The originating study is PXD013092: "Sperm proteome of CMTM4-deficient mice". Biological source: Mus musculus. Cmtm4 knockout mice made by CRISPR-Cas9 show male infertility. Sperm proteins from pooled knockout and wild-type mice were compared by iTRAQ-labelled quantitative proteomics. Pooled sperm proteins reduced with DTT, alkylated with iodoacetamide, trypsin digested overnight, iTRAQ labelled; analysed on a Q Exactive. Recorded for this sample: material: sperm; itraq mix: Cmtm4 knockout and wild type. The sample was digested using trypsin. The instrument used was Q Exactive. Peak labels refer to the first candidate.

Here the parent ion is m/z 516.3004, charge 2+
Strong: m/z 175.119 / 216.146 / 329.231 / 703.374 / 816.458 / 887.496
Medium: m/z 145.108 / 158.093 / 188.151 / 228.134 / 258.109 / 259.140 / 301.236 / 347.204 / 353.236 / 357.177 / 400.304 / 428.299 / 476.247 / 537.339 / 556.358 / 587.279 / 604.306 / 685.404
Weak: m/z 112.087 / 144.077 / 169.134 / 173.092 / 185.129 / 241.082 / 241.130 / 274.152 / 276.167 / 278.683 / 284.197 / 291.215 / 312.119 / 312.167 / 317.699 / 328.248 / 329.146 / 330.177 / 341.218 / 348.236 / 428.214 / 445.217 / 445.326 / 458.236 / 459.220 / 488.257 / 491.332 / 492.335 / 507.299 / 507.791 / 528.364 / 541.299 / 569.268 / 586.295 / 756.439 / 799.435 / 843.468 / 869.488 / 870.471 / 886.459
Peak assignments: Imm-R-NH3 = 112.087, whole tag = 145.108, y1-NH3 = 158.093, internal-AT = 173.092, y1 = 175.119, a1 = 188.151, b1 = 216.146, internal-VQ = 228.134, internal-QE = 258.109, y2-NH3 = 259.140, y2 = 276.167, a2 = 301.236, internal-QEA = 329.146, b2 = 329.231, y3-NH3 = 330.177, internal-IVQ = 341.218, y3 = 347.204, internal-VQE = 357.177, a3 = 400.304, internal-VQEA = 428.214, b3 = 428.299, y4-H2O = 458.236, y4-NH3 = 459.220, y4 = 476.247, precursor-H2O 2+ = 507.299, precursor-NH3 2+ = 507.791, a4 = 528.364, b4 = 556.358, y5-H2O = 586.295, y5-NH3 = 587.279, y5 = 604.306, b5 = 685.404, y6 = 703.374, b6 = 756.439, y7-NH3 = 799.435, y7 = 816.458
Candidates, best first:
#1 [iTRAQ4plex]-AIVQEATR, probability 0.99
PTMs: an iTRAQ 4-plex tag on the N-terminus | Elemental formula: C41[13C]3H78N13[15N]O14 | Calculated monoisotopic mass: 1030.5893 Da | Precursor mass error: -2.9 ppm | Cleavages seen: 7 of 7 | From protein: Delta-1-pyrroline-5-carboxylate dehydrogenase, mitochondrial (Aldh4a1, Q8CHT0) | Order not shown by the fragments: none